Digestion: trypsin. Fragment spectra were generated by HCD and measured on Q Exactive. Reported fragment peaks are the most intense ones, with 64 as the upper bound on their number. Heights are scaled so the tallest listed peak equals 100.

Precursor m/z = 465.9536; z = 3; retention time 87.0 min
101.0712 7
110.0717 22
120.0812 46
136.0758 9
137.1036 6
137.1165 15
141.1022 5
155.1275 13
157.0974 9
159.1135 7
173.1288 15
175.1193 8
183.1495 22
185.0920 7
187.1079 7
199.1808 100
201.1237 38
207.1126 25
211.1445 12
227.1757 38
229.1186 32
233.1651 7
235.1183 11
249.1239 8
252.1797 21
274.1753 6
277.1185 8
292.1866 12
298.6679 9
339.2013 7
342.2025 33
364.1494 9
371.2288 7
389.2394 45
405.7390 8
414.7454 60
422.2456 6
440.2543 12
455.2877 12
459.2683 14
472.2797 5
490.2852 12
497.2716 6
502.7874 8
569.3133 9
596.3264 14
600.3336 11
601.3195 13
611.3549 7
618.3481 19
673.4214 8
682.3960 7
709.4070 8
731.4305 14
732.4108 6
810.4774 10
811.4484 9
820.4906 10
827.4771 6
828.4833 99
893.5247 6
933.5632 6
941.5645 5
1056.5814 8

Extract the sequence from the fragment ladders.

Neutral precursor mass: 1394.839 Da, from m/z 465.9536 at charge 3+.

The y series is read from the C-terminus and starts from water plus a proton (19.018):
y1 155.1275: +136.1097 = K(+8.01)
y2 292.1866: +137.0591 = H
y3 389.2394: +97.0528 = P
y4 490.2852: +101.0458 = T
y5 618.3481: +128.0629 = Q
y6 731.4305: +113.0824 = L/I
y7 828.4833: +97.0528 = P
y8 941.5645: +113.0812 = L/I
Spacing between the final y ion and MH+: 454.28 = an open gap

The b ions, taken from the N-terminus, build up from a proton (1.007):
b2 227.1757: +226.1684 = tentatively L/I + L/I
b4 455.2877: +228.1120 = maybe D + L/I, or E + V, or M + P; order not shown

What the steps support is [gap 226.1684][gap 228.1120]LPLQTPHK[+8.0142]; they leave the rest open. Any L could be I.

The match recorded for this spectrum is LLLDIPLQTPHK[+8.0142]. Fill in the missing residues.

The gap of 226.1684 is LL, calculated 226.168.
The gap of 228.1120 is LD, calculated 228.111.
Its calculated mass is 1394.838 Da, and the precursor gives 1394.839.

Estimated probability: 99%
Marked peaks: 101.07 immonium Q, 110.07 immonium H, 137.12 y1-H2O, 155.13 y1, 183.15 int IP-CO, 199.18 a2, 201.12 int LD-CO, 211.14 int IP, 227.18 b2, 229.12 int LD, 235.12 int PH, 274.18 y2-H2O, 292.19 y2, 339.20 int PLQ, 342.20 int LLD, 371.23 y3-H2O, 389.24 y3, 405.74 y7-H2O++, 414.75 y7++, 440.25 int PLQT, 455.29 b4, 472.28 y4-H2O, 490.29 y4, 600.33 y5-H2O, 601.32 y5-NH3, 618.35 y5, 731.43 y6, 810.48 y7-H2O, 828.48 y7, 941.56 y8